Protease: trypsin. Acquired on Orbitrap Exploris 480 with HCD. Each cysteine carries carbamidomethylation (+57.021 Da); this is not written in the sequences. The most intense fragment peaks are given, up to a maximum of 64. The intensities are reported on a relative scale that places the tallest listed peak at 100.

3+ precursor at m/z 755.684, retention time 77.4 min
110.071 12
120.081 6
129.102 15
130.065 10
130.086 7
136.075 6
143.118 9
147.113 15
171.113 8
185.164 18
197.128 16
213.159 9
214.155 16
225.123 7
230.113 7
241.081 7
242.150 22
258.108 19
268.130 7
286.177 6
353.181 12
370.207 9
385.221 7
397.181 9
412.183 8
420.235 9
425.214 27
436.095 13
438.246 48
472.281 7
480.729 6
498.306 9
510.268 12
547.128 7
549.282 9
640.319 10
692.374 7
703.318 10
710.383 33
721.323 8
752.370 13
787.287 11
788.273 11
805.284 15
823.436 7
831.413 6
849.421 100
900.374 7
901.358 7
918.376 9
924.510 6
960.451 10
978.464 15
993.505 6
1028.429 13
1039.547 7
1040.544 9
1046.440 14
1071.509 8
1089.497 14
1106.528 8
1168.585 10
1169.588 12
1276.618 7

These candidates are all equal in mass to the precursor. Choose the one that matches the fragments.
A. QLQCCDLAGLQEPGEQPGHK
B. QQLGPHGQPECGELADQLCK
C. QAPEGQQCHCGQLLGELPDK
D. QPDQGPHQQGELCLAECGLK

A: QLQCCDLAGLQEPGEQPGHK.

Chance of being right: 99%
Assignments:
ion	m/z
Imm-H	110.07
y1-18	129.10
y1-17	130.09
GL-28 internal	143.12
y1	147.11
GL internal	171.11
a2	214.16
b2-17	225.12
QE-28 internal	230.11
b2	242.15
QE internal	258.11
b3-17	353.18
b3	370.21
QEPG internal	412.18
y4-18	420.24
y8(2+)	425.21
CCD internal	436.10
y4	438.25
y9-18(2+)	480.73
y5-17	549.28
y7	752.37
b6-18	787.29
b6-17	788.27
y8-18	831.41
y8	849.42
b7-18	900.37
b7-17	901.36
b7	918.38
y9-18	960.45
y9	978.46
b9-18	1028.43
b9	1046.44
y10-17	1089.50
y10	1106.53
y12	1276.62